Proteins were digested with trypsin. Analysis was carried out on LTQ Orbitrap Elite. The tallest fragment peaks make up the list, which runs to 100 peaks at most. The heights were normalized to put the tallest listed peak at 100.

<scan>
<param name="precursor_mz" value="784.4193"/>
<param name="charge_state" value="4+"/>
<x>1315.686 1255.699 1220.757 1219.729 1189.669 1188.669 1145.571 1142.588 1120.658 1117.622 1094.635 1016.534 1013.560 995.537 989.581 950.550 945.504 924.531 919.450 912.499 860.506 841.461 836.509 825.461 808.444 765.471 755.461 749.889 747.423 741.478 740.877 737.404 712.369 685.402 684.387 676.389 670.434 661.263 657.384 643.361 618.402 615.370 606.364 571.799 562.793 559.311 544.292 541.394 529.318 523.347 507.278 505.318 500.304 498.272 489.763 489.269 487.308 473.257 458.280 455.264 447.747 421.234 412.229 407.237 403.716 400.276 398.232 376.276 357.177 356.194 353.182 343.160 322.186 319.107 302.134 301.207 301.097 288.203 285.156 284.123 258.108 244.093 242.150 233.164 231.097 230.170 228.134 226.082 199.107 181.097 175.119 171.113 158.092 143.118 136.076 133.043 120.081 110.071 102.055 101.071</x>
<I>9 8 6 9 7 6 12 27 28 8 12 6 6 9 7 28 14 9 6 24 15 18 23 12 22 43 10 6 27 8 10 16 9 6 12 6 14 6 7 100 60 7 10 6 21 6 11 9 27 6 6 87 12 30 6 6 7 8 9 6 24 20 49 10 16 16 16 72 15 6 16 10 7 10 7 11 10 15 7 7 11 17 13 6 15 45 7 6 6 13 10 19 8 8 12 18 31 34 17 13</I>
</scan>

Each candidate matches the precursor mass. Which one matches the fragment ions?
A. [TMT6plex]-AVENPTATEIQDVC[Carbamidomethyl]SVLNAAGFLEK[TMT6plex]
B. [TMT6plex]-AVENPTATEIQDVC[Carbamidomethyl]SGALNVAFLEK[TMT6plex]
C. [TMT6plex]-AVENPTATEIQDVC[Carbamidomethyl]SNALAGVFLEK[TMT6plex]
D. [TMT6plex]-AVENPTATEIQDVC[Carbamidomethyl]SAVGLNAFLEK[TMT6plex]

Answer: D
How many b and y ions match? 12 for A, 13 for B, 12 for C and 15 for D.

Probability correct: 0.99
Fragment matches: b4 at 643.36, y2 at 505.32, y1 at 376.28, y3 at 618.40, tag ion at 230.17, y4 at 765.47, imm. F at 120.08, y6 at 950.55, y8 at 1120.66, b9 at 1142.59, b3 at 529.32, b7 at 912.50, y5 at 836.51, imm. C(cam) at 133.04, b6 at 841.46, imm. E at 102.06, b2 at 400.28, int IQD at 357.18, imm. Q at 101.07, b1 at 301.21, int C[Carbamidomethyl]SA-H2O at 301.10, int C[Carbamidomethyl]SA at 319.11, int VEN at 343.16, y9 at 1219.73, b8-H2O at 995.54, int AVG at 228.13, a4 at 615.37, int ATE-H2O at 284.12, int GLN at 285.16, int ATE at 302.13, y2-H2O at 487.31, int GLNA at 356.19